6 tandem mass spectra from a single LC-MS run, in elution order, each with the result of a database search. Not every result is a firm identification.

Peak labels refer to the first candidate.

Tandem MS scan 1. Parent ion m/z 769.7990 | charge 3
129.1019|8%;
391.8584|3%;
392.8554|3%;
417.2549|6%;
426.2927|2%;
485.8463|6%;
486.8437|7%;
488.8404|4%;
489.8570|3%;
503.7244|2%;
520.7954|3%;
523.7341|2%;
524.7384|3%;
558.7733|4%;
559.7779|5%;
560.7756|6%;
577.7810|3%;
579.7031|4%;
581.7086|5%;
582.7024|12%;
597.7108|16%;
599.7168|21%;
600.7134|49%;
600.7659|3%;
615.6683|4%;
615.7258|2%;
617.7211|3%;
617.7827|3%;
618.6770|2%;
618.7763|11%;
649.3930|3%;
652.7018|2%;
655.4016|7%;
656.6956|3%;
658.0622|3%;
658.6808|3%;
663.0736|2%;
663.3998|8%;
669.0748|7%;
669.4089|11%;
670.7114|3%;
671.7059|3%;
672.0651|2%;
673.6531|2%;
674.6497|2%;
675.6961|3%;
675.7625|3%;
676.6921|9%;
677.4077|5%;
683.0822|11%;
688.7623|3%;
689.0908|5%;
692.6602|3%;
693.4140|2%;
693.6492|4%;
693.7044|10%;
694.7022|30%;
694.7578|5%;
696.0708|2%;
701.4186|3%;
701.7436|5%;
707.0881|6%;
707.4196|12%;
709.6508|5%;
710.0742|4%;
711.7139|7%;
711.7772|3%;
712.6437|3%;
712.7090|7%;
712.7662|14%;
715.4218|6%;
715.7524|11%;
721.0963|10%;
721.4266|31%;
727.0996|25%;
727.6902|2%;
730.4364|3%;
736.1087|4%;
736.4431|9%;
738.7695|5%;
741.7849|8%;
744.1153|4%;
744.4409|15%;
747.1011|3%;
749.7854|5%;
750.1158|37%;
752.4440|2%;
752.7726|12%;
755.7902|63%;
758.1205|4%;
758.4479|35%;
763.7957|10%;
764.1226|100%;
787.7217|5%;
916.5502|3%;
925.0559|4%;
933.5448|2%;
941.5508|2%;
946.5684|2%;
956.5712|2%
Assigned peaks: 129.1019 y1-H2O; 417.2549 y3; 426.2927 b3; 693.4140 b5-NH3; 763.7957 parent-H2O³⁺; 764.1226 parent-NH3³⁺; 941.5508 y15²⁺; 956.5712 y8
Proposed sequence: RLRRQPKYPRKSAPRRNK
How sure: 60%
Next best: none of these - 40%

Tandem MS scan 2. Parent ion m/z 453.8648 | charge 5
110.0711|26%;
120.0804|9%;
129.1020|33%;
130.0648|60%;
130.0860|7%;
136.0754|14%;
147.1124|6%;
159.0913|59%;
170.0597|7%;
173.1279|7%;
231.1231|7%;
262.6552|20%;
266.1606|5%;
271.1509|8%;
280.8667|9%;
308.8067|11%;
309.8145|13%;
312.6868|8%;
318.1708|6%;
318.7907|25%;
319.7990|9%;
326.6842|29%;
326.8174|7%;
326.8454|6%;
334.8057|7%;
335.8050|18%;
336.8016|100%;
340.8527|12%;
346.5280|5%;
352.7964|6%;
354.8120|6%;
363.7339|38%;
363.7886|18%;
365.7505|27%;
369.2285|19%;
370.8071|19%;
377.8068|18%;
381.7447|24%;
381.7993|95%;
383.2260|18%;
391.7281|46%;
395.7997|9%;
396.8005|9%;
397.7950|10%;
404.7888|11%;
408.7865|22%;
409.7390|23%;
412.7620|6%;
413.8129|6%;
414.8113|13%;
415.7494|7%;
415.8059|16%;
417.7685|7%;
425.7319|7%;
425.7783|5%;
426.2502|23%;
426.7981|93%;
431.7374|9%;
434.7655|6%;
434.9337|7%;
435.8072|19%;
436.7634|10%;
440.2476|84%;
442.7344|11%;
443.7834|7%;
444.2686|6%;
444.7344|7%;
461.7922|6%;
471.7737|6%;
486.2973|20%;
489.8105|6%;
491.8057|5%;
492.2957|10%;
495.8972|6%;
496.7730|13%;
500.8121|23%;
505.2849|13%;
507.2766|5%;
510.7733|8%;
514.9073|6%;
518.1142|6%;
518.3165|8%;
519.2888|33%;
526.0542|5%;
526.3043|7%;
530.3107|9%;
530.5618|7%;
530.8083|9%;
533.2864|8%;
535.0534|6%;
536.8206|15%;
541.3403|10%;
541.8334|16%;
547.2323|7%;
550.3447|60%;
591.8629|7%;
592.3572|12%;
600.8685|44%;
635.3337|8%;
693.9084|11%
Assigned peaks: 110.0711 imm(H); 129.1020 y1-H2O; 130.0860 y1-NH3; 136.0754 imm(Y); 147.1124 y1; 159.0913 imm(W); 262.6552 b4²⁺; 266.1606 y2-H2O; 271.1509 b2; 318.1708 b5-NH3²⁺; 326.6842 b5²⁺; 383.2260 b6²⁺; 431.7374 b7-NH3²⁺; 440.2476 b7²⁺; 444.2686 y6²⁺; 492.2957 y7-NH3²⁺; 500.8121 y7²⁺; 507.2766 b4-NH3; 533.2864 b8²⁺; 541.8334 y8-NH3²⁺; 550.3447 y8²⁺; 591.8629 y9-H2O²⁺; 592.3572 y9-NH3²⁺; 600.8685 y9²⁺; 635.3337 b5-NH3; 693.9084 y10²⁺
Proposed sequence: RNPRQINWTVLYRRKHK
How sure: 99%
Modifications: none | Molecular formula: C101H165N37O23 | Calculated mass: 2264.2879 Da | Share of listed intensity explained: 31% | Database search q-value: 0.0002 | Protein's organism: Homo sapiens

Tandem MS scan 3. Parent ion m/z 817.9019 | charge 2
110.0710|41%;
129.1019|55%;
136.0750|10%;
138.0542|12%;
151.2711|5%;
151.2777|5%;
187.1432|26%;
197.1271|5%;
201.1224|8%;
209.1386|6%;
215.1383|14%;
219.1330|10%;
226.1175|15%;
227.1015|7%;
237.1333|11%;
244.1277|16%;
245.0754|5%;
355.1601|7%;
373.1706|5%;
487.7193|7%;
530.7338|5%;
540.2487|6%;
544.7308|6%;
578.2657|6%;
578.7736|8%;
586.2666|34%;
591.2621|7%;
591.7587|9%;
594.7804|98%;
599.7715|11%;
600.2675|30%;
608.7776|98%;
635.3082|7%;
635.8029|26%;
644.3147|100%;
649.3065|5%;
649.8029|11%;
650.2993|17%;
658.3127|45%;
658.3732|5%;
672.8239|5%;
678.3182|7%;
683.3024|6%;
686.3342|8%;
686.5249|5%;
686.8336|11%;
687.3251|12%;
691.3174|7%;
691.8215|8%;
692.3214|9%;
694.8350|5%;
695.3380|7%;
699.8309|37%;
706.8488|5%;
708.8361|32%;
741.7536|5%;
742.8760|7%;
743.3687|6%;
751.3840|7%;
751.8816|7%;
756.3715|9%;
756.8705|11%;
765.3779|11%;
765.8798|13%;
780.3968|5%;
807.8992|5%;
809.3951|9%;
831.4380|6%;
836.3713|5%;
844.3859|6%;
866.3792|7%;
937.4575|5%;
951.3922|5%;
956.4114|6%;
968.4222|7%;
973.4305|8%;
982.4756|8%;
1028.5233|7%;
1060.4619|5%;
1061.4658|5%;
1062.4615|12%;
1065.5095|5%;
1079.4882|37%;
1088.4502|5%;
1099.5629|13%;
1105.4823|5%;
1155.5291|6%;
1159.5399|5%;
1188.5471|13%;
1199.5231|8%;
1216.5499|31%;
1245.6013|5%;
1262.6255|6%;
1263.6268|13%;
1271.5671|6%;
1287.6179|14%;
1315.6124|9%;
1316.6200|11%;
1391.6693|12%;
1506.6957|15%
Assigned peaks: 110.0710 imm(H); 136.0750 imm(Y); 187.1432 internal TL-CO; 197.1271 internal TL-H2O; 201.1224 y2-H2O; 209.1386 internal HV-CO; 215.1383 internal TL; 219.1330 y2; 226.1175 b2-H2O; 227.1015 b2-NH3; 237.1333 internal HV; 244.1277 b2; 245.0754 internal DE; 355.1601 b3-H2O; 373.1706 b3; 540.2487 b9²⁺; 599.7715 b10-H2O²⁺; 600.2675 b10-NH3²⁺; 608.7776 b10²⁺; 649.3065 b11-H2O²⁺; 649.8029 b11-NH3²⁺; 658.3127 b11²⁺; 699.8309 b12-H2O²⁺; 708.8361 b12²⁺; 756.3715 b13-H2O²⁺; 756.8705 b13-NH3²⁺; 765.3779 b13²⁺; 765.8798 b13²⁺ M+1; 866.3792 b7; 1028.5233 y9; 1062.4615 b9-NH3; 1079.4882 b9; 1099.5629 y10; 1188.5471 a10; 1199.5231 b10-NH3; 1216.5499 b10; 1245.6013 y11-NH3; 1262.6255 y11; 1287.6179 a11; 1315.6124 b11; 1316.6200 b11 M+1; 1391.6693 y12; 1506.6957 y13
Proposed sequence: KDEYACRVNHVTLS
How sure: 99%
Modifications: none | Molecular formula: C69H111N21O23S | Calculated mass: 1633.7882 Da | Share of listed intensity explained: 51% | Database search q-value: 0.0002 | Protein's organism: Homo sapiens

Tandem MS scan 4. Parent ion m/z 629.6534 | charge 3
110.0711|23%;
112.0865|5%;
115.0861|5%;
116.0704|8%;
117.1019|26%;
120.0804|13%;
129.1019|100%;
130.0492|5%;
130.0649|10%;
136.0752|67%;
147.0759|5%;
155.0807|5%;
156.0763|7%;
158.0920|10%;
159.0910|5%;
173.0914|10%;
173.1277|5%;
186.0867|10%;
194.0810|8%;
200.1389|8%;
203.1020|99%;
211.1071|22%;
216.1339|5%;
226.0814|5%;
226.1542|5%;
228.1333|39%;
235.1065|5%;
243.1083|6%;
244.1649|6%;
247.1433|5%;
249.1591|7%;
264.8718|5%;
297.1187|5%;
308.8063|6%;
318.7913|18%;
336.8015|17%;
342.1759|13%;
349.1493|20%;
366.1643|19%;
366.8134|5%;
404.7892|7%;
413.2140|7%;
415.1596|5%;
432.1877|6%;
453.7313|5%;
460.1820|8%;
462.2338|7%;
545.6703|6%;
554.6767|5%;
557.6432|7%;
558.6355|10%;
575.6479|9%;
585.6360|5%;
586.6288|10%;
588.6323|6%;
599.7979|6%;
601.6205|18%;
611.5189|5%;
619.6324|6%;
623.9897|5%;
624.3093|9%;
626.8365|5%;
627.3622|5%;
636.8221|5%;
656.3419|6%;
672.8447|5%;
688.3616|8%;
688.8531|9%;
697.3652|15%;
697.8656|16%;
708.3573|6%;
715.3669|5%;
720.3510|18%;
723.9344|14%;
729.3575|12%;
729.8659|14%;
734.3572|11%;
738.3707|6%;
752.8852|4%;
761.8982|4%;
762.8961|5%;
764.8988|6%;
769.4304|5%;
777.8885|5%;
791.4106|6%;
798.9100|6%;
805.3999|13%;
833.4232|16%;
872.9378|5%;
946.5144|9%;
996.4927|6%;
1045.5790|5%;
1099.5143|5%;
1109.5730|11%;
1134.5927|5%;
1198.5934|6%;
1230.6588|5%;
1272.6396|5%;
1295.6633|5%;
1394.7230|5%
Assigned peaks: 112.0865 imm(R-NH3); 136.0752 imm(Y); 200.1389 a2; 203.1020 y2; 211.1071 b2-NH3; 228.1333 b2; 342.1759 b3; 349.1493 internal NAY; 366.1643 y3; 413.2140 b4; 462.2338 internal NAYI; 599.7979 y10²⁺; 656.3419 y11²⁺; 729.3575 y12-NH3²⁺; 729.8659 y12-NH3²⁺ M+1; 752.8852 b13-NH3²⁺; 1099.5143 y9; 1134.5927 y10-CH4SO; 1198.5934 y10
Proposed sequence: VQNAYIVSRQM[Oxidation]SKYPS
How sure: 99%
Modifications: oxidation on M11 | Molecular formula: C82H131N23O26S | Calculated mass: 1885.9356 Da | Share of listed intensity explained: 33% | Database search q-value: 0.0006 | Protein's organism: Homo sapiens

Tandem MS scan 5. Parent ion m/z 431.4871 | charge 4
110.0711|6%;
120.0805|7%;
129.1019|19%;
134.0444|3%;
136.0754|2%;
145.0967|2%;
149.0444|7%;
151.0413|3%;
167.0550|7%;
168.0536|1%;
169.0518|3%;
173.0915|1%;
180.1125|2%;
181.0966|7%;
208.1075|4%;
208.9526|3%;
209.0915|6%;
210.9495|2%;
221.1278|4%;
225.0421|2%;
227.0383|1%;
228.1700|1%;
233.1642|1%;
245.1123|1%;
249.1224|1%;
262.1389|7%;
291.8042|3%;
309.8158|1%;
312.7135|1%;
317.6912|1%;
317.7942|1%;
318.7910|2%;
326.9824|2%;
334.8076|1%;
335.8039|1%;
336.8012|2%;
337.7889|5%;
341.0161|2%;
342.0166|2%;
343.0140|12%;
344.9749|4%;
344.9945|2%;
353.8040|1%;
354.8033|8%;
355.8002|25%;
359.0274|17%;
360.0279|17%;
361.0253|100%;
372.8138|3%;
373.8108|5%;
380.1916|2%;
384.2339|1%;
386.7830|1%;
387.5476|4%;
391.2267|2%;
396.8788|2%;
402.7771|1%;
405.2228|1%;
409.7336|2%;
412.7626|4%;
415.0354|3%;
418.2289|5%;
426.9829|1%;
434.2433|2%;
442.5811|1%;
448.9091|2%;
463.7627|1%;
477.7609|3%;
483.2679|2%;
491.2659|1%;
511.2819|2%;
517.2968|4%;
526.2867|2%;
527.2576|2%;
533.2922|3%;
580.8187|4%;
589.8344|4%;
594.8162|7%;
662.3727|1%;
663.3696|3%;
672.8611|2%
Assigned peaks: 110.0711 imm(H); 120.0805 imm(F); 134.0444 y1; 208.1075 b2-H2O; 209.0915 b2-NH3; 245.1123 y2-NH3; 262.1389 y2; 380.1916 b4-H2O; 418.2289 y4; 426.9829 parent-H2O⁴⁺; 434.2433 b8-H2O²⁺; 442.5811 y12³⁺; 477.7609 b9-H2O²⁺; 517.2968 y5; 526.2867 b10-H2O²⁺; 527.2576 b5-H2O; 533.2922 y10²⁺; 589.8344 y11²⁺; 594.8162 b11-H2O²⁺; 663.3696 y12²⁺; 672.8611 b13-H2O²⁺
Proposed sequence: QPATFLARSPHVGVKD
How sure: 90%
Modifications: none | Molecular formula: C77H123N23O22 | Calculated mass: 1721.9213 Da | Share of listed intensity explained: 19% | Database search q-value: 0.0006 | Protein's organism: Homo sapiens

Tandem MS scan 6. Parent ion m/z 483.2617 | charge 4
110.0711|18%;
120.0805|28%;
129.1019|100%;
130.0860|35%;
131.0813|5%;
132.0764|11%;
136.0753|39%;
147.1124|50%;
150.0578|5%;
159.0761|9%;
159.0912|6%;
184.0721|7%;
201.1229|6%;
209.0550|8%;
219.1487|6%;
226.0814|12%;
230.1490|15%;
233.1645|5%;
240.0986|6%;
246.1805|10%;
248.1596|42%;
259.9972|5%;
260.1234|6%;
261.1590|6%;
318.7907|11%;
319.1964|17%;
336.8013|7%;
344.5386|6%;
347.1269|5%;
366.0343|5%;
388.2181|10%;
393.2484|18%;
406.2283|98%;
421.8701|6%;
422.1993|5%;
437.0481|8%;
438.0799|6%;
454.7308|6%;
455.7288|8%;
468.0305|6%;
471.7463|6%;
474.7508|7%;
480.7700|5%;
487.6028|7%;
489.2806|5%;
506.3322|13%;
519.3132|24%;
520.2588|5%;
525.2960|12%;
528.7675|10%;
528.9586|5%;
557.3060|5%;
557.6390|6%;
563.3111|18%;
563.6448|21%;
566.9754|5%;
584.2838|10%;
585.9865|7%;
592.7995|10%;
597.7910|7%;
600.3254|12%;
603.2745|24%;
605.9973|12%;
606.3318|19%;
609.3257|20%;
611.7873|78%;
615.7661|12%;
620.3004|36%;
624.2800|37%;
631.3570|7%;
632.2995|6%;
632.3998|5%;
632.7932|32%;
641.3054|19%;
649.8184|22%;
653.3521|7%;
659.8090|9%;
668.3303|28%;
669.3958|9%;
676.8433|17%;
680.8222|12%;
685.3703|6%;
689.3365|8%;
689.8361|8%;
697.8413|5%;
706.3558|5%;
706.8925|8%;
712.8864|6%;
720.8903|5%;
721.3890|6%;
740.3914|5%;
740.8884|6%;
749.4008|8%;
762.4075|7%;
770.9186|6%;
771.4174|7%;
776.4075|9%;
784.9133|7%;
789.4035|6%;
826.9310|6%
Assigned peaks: 129.1019 y1-H2O; 130.0860 y1-NH3; 147.1124 y1; 159.0912 imm(W); 226.0814 b2-NH3; 230.1490 y2-H2O; 248.1596 y2; 260.1234 internal SAT; 319.1964 y3; 388.2181 y4-H2O; 406.2283 y4; 487.6028 y12³⁺; 519.3132 y5; 525.2960 y13³⁺; 563.3111 y14³⁺; 563.6448 y14³⁺ M+1; 605.9973 y15³⁺; 606.3318 y15³⁺ M+1; 632.3998 y6; 641.3054 b10-NH3²⁺; 649.8184 b10²⁺; 697.8413 b11-NH3²⁺; 706.3558 b11²⁺
Proposed sequence: NQNIRTWRNDLISATK
How sure: 99%
Modifications: none | Molecular formula: C82H136N28O26 | Calculated mass: 1929.0181 Da | Share of listed intensity explained: 40% | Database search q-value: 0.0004 | Protein's organism: Homo sapiens

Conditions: The sample was obtained from Homo sapiens. Sample conditions: material: tumor tissue; clinical group: clear cell renal cell carcinoma; extract: HLA class II peptides (Tü39 and L243 immunoprecipitation). Prep note: protease digestion skipped. Note that the data were acquired on LTQ Orbitrap with HCD fragmentation.